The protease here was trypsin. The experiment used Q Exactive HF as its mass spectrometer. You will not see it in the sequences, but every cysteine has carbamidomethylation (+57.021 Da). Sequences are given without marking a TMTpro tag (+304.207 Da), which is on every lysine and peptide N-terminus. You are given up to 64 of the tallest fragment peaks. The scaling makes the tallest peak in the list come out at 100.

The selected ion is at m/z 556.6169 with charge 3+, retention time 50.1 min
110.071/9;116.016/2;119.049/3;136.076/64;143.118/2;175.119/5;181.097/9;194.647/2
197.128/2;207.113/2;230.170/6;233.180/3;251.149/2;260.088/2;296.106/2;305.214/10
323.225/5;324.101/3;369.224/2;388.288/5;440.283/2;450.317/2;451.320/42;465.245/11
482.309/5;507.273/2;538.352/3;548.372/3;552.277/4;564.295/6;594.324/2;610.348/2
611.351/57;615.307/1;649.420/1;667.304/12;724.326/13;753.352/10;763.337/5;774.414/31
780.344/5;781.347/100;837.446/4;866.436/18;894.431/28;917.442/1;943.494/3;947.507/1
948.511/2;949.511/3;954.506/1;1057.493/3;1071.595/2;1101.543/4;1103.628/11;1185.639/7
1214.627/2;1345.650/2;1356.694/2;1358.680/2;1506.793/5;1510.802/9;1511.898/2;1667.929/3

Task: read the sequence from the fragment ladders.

In neutral form, the 3+ precursor at m/z 556.6169 has a mass of 1666.829 Da.

Beginning at water plus a proton (19.018), read the y ions from the C-terminus:
y1 451.320: +432.302 = K(+304.21)
y2 611.351: +160.031 = C(+57.02)
y3 774.414: +163.063 = Y
From the end of the y ladder to the whole peptide (MH+): 893.42 = an open gap

Series: b; read from: N-terminus; start: a proton (1.007):
b1 465.245: +464.238 = C(+57.02) with the terminal +304.21
b2 552.277: +87.032 = S
b3 667.304: +115.027 = D
b4 724.326: +57.022 = G
b5 781.347: +57.021 = G
b6 894.431: +113.084 = L/I
b7 1057.493: +163.062 = Y
MH+ - H2O - last b ion: 592.33 = a mass that would fit C(+57.02) + K(+304.21)

Matched to CSDGGIYCK, 1666.830 Da calc. Caveat: nothing in these steps tells L from I.

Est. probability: 99%
Marked peaks: [(451.320, "y1"), (611.351, "y2"), (774.414, "y3"), (465.245, "b1"), (552.277, "b2"), (667.304, "b3"), (724.326, "b4"), (781.347, "b5"), (894.431, "b6"), (1057.493, "b7"), (594.324, "y2-NH3"), (763.337, "b5-H2O"), (753.352, "a5"), (866.436, "a6"), (260.088, "int. SDG"), (296.106, "int. YC-CO"), (324.101, "int. YC"), (136.076, "Imm-Y"), (305.214, "whole tag")]